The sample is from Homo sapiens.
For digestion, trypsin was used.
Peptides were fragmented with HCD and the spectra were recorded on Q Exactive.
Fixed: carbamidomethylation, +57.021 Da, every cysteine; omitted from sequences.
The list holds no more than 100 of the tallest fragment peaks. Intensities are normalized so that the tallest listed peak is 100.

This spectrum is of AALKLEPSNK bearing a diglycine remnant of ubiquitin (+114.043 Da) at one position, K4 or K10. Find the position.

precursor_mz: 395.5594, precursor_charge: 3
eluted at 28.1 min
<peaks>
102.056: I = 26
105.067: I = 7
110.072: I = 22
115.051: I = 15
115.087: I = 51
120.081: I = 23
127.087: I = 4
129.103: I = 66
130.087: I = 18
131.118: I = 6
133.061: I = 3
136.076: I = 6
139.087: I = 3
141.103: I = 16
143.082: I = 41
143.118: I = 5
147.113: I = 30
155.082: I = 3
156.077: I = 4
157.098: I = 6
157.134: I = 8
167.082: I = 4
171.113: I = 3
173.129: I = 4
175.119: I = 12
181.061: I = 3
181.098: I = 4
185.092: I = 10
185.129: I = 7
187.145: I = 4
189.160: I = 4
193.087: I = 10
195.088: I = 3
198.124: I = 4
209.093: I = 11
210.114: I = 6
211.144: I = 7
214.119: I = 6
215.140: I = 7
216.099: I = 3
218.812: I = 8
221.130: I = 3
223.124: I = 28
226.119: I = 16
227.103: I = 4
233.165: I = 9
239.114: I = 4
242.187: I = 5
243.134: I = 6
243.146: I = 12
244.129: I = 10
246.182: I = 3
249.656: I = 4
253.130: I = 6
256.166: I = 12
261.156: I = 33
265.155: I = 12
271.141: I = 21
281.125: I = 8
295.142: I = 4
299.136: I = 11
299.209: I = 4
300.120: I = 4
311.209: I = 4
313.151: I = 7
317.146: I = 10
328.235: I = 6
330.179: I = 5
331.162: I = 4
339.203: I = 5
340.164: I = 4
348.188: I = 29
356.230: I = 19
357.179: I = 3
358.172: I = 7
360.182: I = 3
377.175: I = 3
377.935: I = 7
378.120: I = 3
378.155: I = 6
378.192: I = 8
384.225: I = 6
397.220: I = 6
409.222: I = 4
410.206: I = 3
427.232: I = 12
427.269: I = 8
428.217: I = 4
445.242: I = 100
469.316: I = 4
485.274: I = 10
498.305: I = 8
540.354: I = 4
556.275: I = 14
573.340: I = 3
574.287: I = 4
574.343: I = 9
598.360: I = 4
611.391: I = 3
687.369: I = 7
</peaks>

Placement on K4 fits y1 at 147.113, y3 at 348.188 and y4 at 445.242; placement on K10 does not. The modification lies on K4, hence AALK[+114.0429]LEPSNK.

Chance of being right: 0.99
Ions assigned: {"y1": 147.11, "y2": 261.16, "y3": 348.19, "y4": 445.24, "y4 2+": 223.12, "y5": 574.29, "y6": 687.37, "b2": 143.08, "b3": 256.17, "b4": 498.31, "b4 2+": 249.66, "b5": 611.39, "y1-H2O": 129.10, "y1-NH3": 130.09, "y2-H2O": 243.15, "y2-NH3": 244.13, "y3-H2O": 330.18, "y3-NH3": 331.16, "y4-H2O": 427.23, "y4-NH3": 428.22, "y4-H2O 2+": 214.12, "y5-H2O": 556.28, "a2": 115.09, "internal PS-CO": 157.10, "internal AL-CO": 157.13, "internal PS-H2O": 167.08, "internal PS": 185.09, "internal AL": 185.13, "internal EP-H2O": 209.09, "internal LE-CO": 215.14, "internal EP": 227.10, "internal LE": 243.13, "internal PSN-H2O": 281.13, "internal PSN": 299.14, "internal LK[+114.0429]-CO": 328.24, "internal LK[+114.0429]": 356.23, "internal ALK[+114.0429]": 427.27, "internal LK[+114.0429]L": 469.32, "internal K[+114.0429]LE": 485.27, "internal ALK[+114.0429]L": 540.35, "internal LK[+114.0429]LE": 598.36, "imm(E)": 102.06}